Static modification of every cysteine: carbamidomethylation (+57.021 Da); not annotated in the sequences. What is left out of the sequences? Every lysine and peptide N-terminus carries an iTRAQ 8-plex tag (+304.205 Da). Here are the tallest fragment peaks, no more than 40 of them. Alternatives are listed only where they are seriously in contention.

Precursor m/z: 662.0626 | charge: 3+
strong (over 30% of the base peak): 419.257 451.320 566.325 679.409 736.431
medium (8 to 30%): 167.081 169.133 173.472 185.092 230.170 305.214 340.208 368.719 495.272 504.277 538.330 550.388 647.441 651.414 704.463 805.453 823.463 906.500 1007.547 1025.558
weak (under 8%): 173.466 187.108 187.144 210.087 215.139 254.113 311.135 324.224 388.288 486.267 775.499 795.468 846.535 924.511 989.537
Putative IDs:
1. NFLGSTTLAAGPVK [confident]
Elemental formula: C76[13C]14H150N22[15N]2O25 | Matched intensity: 75% | Bond coverage: 13 of 13 | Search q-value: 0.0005 | Protein match: D-arabinono-1,4-lactone oxidase (ALO1, P54783) | Location: 452-465 | Taxon: Saccharomyces cerevisiae
Annotated peaks: 187.144 (int(TL-28)) | 215.139 (int(TL)) | 305.214 (cleaved tag) | 324.224 (y3^2+) | 419.257 (b1) | 451.320 (y1) | 538.330 (a2) | 550.388 (y2) | 566.325 (b2) | 647.441 (y3) | 651.414 (a3) | 679.409 (b3) | 704.463 (y4) | 736.431 (b4) | 775.499 (y5) | 795.468 (a5) | 805.453 (b5-18) | 823.463 (b5) | 846.535 (y6) | 906.500 (b6-18) | 924.511 (b6) | 1007.547 (b7-18) | 1025.558 (b7)

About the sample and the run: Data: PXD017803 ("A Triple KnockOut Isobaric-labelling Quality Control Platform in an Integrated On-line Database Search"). Organism(s): Saccharomyces cerevisiae. Proteolysis: trypsin. Fragment ions were generated by HCD.